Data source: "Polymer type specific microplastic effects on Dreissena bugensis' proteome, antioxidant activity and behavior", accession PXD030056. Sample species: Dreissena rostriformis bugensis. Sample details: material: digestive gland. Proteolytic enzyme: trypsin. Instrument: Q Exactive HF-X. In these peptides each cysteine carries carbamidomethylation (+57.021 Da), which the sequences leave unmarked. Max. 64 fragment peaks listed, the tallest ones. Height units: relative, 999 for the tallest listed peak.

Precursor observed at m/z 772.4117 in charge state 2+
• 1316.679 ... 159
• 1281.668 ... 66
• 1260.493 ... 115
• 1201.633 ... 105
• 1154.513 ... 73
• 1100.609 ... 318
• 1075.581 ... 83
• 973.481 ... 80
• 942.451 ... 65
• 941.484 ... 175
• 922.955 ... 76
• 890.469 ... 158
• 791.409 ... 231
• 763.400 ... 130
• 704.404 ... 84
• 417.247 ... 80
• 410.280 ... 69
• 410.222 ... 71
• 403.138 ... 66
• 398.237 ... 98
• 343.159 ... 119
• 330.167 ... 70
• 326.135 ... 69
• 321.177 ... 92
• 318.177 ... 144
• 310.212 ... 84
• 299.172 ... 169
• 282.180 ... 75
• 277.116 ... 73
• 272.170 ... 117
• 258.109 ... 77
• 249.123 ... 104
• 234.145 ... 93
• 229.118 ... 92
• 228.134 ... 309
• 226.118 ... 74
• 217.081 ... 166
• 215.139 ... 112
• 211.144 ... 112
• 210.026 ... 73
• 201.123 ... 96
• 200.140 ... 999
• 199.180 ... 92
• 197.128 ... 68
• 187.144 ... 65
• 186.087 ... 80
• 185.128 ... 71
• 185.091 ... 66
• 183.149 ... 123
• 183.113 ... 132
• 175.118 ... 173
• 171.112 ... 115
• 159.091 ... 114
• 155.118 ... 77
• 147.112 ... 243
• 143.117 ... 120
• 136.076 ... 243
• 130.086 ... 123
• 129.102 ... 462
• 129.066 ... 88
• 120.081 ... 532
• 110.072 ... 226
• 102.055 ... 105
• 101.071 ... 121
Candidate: NIDTPIVTCLVGNK [secure, 99%]
Calculated monoisotopic mass: 1542.8076 Da | Precursor mass error: +0.8 ppm | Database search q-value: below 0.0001 | Precursor neutral mass: 1542.809 Da | Order not fixed by the main ion series: N1-I2, P5-I6, T8-L10, G12-N13
Marked peaks: a2 = 200.140 | y1-H2O = 129.102 | y10 = 1100.609 | b2 = 228.134 | y1 = 147.112 | y7 = 791.409 | y12 = 1316.679 | y8 = 890.469 | y3 = 318.177 | parent-H2O²⁺ = 763.400 | y1-NH3 = 130.086 | b3 = 343.159 | int PIV = 310.212 | y4 = 417.247 | int IDT = 330.167 | b3-NH3 = 326.135